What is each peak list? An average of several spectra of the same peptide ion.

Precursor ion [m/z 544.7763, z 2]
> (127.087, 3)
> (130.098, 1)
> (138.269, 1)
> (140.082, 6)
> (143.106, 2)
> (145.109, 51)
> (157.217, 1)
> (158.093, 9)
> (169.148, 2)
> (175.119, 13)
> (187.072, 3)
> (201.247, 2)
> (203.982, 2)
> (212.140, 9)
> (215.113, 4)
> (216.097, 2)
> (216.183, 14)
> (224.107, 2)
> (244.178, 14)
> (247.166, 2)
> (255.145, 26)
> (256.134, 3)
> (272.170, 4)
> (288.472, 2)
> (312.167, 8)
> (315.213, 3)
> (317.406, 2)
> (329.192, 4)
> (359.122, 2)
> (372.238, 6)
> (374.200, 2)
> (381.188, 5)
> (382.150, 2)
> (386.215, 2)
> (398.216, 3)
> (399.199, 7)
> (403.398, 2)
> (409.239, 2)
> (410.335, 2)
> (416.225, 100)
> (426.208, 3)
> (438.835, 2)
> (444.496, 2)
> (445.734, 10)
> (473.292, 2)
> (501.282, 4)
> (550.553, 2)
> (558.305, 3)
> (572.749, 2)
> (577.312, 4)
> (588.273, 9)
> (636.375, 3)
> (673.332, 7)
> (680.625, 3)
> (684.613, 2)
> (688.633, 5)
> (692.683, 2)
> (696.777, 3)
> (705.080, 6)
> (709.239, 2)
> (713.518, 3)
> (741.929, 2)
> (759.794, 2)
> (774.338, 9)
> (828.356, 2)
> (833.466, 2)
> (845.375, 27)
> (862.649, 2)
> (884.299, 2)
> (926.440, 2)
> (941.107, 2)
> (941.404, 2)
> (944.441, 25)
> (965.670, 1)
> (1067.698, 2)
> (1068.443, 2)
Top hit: [+144.1021]-VAGEGDSGPR
How sure: 0.99
Calculated monoisotopic mass: 1087.5380 Da
Bond coverage: 9 of 9
Order taken from the database: none
Labelled peaks:
| m/z | ion |
|---|---|
| 145.109 | whole tag |
| 158.093 | y1-NH3 |
| 175.119 | y1 |
| 187.072 | int(GE) |
| 216.183 | a1 |
| 244.178 | b1 |
| 255.145 | y2-NH3 |
| 272.170 | y2 |
| 312.167 | y3-NH3 |
| 315.213 | b2 |
| 329.192 | y3 |
| 359.122 | int(GEGD) |
| 372.238 | b3 |
| 398.216 | y4-H2O |
| 399.199 | y4-NH3 |
| 416.225 | y4 |
| 501.282 | b4 |
| 558.305 | b5 |
| 588.273 | y6 |
| 673.332 | b6 |
| 774.338 | y8 |
| 828.356 | y9-NH3 |
| 845.375 | y9 |

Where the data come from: Sampled organism(s): Arabidopsis thaliana. Ion dissociation was performed by HCD.